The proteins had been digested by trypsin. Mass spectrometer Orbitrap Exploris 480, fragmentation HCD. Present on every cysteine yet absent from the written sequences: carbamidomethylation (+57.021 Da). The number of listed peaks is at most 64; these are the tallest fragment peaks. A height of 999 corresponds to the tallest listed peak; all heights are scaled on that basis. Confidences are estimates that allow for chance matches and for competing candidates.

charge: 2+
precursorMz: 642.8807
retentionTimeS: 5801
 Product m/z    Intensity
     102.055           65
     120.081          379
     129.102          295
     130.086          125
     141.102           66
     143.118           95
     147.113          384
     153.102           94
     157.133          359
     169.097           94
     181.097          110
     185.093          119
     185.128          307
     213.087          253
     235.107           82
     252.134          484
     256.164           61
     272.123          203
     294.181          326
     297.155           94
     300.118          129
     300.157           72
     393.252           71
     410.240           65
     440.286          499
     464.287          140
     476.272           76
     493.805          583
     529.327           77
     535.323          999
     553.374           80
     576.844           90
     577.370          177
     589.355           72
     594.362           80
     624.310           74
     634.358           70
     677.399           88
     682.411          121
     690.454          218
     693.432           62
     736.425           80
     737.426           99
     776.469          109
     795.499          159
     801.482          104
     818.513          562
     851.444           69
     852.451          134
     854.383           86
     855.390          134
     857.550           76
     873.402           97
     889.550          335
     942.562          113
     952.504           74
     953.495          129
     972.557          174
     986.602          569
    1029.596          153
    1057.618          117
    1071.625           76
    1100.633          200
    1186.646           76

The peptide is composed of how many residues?
12 residues long.

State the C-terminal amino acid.
Lysine [K].

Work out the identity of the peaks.
102.055 = imm E | 120.081 = imm F | 129.102 = y1-18 | 130.086 = y1-17 | 147.113 = y1 | 157.133 = a2 | 185.128 = b2 | 256.164 = b3 | 294.181 = int. PPV | 440.286 = y4 | 553.374 = y5 | 682.411 = y6 | 795.499 = y7 | 942.562 = y8 | 1029.596 = y9 | 1100.633 = y10

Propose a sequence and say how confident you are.
  ALASFLELPPVK: secure, 99%
Probable co-eluting peptide: EGEVKDVDVTDFIESLK, 3+, precursor 641.66. Ions: 476.272 = y4 | 589.355 = y5 | 736.425 = y6 | 851.444 = y7